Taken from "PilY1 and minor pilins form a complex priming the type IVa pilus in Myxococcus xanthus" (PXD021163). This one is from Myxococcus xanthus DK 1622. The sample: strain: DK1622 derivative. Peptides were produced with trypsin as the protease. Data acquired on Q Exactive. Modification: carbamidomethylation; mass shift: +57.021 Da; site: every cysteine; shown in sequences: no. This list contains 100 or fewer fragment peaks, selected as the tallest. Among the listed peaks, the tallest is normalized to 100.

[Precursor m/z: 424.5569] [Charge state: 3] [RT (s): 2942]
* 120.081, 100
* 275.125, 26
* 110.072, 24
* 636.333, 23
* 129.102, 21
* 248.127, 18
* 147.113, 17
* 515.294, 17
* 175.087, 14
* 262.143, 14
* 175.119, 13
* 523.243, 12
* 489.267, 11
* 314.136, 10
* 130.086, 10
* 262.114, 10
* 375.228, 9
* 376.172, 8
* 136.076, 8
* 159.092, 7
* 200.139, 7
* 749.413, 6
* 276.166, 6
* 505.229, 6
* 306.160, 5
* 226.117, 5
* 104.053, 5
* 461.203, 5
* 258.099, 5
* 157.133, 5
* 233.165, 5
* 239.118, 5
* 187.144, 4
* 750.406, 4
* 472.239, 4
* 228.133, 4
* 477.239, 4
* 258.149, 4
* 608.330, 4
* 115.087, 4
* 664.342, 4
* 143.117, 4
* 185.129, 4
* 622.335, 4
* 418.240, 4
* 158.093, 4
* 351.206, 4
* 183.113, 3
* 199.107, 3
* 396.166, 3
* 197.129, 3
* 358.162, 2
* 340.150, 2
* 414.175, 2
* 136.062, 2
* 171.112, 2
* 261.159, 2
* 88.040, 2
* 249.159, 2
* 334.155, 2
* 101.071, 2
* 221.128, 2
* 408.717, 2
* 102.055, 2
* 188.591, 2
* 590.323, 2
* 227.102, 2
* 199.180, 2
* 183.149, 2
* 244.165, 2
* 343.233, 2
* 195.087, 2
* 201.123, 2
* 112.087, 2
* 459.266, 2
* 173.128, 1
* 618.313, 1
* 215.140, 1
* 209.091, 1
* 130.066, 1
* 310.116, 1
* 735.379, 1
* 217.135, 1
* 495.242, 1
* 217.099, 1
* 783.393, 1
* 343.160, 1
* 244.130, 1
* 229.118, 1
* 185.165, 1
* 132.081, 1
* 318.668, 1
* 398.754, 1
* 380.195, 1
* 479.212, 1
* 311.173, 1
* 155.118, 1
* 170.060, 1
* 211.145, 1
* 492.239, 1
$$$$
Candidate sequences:
  HHTFLFNLDK, probability 99%
Modifications: none
Formula: C60H86N16O15
Precursor mass error: +2.4 ppm
Cleavages seen: 8 of 9
Source protein: SET domain protein (MXAN_2378, Q1D9S5)
Order not fixed by the main ion series: none
Annotated peaks: 147.113 y(1), 262.143 y(2), 375.228 y(3), 489.267 y(4), 749.413 y(6), 275.125 b(2), 376.172 b(3), 188.591 b(3)^2+, 523.243 b(4), 636.333 b(5), 318.668 b(5)^2+, 783.393 b(6), 129.102 y(1)-H2O, 130.086 y(1)-NH3, 244.130 y(2)-H2O, 472.239 y(4)-NH3, 358.162 b(3)-H2O, 505.229 b(4)-H2O, 618.313 b(5)-H2O, 608.330 a(5), 200.139 NL-CO internal, 201.123 LD-CO internal, 228.133 NL internal, 229.118 LD internal, 233.165 FL-CO internal, 261.159 FL internal, 343.160 NLD internal, 88.040 imm(D), 110.072 imm(H), 120.081 imm(F)